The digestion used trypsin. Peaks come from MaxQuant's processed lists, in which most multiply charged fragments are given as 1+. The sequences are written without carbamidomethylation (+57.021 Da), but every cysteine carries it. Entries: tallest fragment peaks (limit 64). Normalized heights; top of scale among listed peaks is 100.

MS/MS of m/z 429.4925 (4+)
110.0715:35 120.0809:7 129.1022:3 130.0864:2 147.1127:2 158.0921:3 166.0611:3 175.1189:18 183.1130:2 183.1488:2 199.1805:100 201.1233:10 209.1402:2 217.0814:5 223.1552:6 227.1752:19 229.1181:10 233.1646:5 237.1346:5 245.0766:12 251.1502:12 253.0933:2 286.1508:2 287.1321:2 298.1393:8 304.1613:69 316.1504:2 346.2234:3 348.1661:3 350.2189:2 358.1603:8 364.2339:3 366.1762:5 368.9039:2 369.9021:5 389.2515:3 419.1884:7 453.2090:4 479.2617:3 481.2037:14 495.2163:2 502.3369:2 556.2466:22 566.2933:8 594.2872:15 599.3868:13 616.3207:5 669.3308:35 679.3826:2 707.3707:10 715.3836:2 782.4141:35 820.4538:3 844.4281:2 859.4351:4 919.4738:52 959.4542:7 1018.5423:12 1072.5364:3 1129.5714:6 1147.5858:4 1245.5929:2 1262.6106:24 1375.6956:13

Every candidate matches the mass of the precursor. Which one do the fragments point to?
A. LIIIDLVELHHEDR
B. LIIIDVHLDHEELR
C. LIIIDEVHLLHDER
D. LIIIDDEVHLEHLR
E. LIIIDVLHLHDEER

Candidate C, LIIIDEVHLLHDER. The number of matched b and y ions is 7 for A, 5 for B, 12 for C, 5 for D and 6 for E.

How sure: 99%
Labelled peaks:
175.1189: y1
304.1613: y2
419.1884: y3
556.2466: y4
669.3308: y5
782.4141: y6
919.4738: y7
1018.5423: y8
1147.5858: y9
1262.6106: y10
1375.6956: y11
227.1752: b2
158.0921: y1-NH3
286.1508: y2-H2O
287.1321: y2-NH3
1129.5714: y9-H2O
1245.5929: y10-NH3
199.1805: a2
201.1233: internal-ID-CO
209.1402: internal-VH-CO
217.0814: internal-DE-CO
223.1552: internal-HL-CO
229.1181: internal-ID
237.1346: internal-VH
245.0766: internal-DE
251.1502: internal-HL
253.0933: internal-HD
348.1661: internal-EVH-H2O
350.2189: internal-VHL
358.1603: internal-IDE
364.2339: internal-HLL
366.1762: internal-EVH
479.2617: internal-EVHL
481.2037: internal-DEVH
495.2163: internal-LHDE
110.0715: imm. H